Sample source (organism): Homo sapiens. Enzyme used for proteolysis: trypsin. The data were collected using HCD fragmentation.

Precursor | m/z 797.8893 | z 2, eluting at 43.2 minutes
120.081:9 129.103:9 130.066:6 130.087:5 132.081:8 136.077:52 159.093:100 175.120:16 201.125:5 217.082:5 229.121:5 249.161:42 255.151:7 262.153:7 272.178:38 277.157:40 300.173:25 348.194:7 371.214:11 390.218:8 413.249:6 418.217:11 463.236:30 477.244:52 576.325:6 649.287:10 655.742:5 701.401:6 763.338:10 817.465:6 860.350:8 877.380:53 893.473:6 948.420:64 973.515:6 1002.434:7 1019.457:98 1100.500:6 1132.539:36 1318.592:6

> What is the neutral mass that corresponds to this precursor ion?
It comes to 1593.764 Da, via (m/z − 1.00728) × 2.

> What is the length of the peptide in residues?
14 residues.

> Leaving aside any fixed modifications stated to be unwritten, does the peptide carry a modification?
No, there is none to report.

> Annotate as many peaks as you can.
mz,ion
175.120,y1 +R
262.153,y2 +S
477.244,y4 +SQ
763.338,y7 +NGD
877.380,y8 +N
948.420,y9 +A
1019.457,y10 +A
1132.539,y11 +L
277.157,b2 +YL
463.236,b3 +W
576.325,b4 +L
860.350,y8-NH3
1002.434,y10-NH3
249.161,a2
272.178,internal LW-CO
300.173,internal LW
136.077,immonium Y
159.093,immonium W

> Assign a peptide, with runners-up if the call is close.
YLWLAANNGDSQSR
P(correct): 99%
Other candidates: none found